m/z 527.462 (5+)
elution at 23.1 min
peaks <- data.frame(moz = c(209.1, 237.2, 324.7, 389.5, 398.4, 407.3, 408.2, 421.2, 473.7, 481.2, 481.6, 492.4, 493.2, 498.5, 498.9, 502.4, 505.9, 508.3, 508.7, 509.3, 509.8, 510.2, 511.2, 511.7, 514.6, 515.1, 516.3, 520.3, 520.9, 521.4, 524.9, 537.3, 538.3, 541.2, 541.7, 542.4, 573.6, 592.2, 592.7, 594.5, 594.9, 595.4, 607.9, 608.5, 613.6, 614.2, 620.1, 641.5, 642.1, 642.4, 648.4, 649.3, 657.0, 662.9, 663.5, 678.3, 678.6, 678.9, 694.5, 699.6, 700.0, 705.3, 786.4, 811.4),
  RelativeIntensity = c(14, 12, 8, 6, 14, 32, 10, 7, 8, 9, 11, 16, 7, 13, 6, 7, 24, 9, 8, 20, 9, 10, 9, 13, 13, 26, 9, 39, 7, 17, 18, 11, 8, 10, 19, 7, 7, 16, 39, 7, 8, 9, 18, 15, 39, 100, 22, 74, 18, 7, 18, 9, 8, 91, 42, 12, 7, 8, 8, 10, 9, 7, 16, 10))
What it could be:
* HVIGLQM(ox)GSNRGASQAGM(ox)TGYGRPR 0.90
Modifications: oxidation on M7 and oxidation on M18
Theoretical neutral mass: 2632.2711 Da
Matched intensity: 25%
Cleavages seen: 7 of 24
From protein: Transgelin (TAGLN, Q01995)
Location: 173-197
Taxon: Homo sapiens
Interpreted peaks: y_19³⁺ or b_20³⁺ (662.9); b_5 (520.3); b_4 (407.3); y_9²⁺ (505.9); y_5 or b_6 (648.4); b_7²⁺ (398.4); a_2 (209.1); b_2 (237.2); b_4 iso1 (408.2); y_17³⁺ (594.9); b_5-H2O (502.4); y_6 (705.3)

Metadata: Sample species: Homo sapiens. Conditions of this sample: clinical group: ovarian surgery patients. Peptides were produced with trypsin as the protease. The fragmentation method was HCD, and the measurements were made on Orbitrap Eclipse. The fragment scans are low resolution (about ±0.5 m/z).